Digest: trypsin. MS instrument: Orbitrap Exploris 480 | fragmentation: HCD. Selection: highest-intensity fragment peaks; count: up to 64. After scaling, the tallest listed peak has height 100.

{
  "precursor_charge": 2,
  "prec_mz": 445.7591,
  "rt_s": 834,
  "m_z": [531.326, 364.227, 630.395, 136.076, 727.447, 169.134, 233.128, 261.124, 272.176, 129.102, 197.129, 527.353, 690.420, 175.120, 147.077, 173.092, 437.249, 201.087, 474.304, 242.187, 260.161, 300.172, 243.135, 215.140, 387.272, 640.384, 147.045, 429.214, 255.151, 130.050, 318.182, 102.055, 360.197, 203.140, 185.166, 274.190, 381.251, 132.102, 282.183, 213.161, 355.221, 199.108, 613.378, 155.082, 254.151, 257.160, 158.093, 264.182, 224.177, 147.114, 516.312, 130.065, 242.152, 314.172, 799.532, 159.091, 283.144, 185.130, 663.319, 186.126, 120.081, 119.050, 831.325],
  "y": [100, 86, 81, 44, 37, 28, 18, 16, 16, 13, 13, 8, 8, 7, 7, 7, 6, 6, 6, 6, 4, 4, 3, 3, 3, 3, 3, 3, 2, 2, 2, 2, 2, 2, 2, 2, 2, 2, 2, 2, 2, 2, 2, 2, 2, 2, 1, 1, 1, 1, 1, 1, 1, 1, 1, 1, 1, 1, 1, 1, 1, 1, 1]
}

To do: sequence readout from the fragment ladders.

The precursor has m/z 445.7591 and charge 2+, which gives a neutral mass of 889.504 Da.

y series, C-terminal end first, starting from the mass of water plus a proton (19.018):
y1 175.120: +156.102 = R
y2 274.190: +99.070 = V
y3 387.272: +113.082 = L/I
y4 474.304: +87.032 = S
y5 531.326: +57.022 = G
y6 630.395: +99.069 = V
y7 727.447: +97.052 = P
Step from the final y ion to the whole peptide (MH+): 163.06 = Y

Start at 1.007 (a proton) and follow the b series from the N-terminus:
b2 261.124: +260.117 = a gap, perhaps L/I + M(+15.99), or P + Y
b3 360.197: +99.073 = V

Assigned peptide YPVGSIVR, theoretical mass 889.502 Da. Note that the steps do not separate L from I.

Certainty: 0.99
Assigned peaks: y(5) = 531.326, y(7)++ = 364.227, y(6) = 630.395, Y immonium = 136.076, y(7) = 727.447, int. PV-CO = 169.134, a(2) = 233.128, b(2) = 261.124, int. PV = 197.129, y(1) = 175.120, precursor-NH3++ = 437.249, y(4) = 474.304, y(3) = 387.272, b(3) = 360.197, int. IV-CO = 185.166, y(2) = 274.190, int. IV = 213.161, y(7)-H2O++ = 355.221, int. PVG = 254.151, y(2)-NH3 = 257.160, y(1)-NH3 = 158.093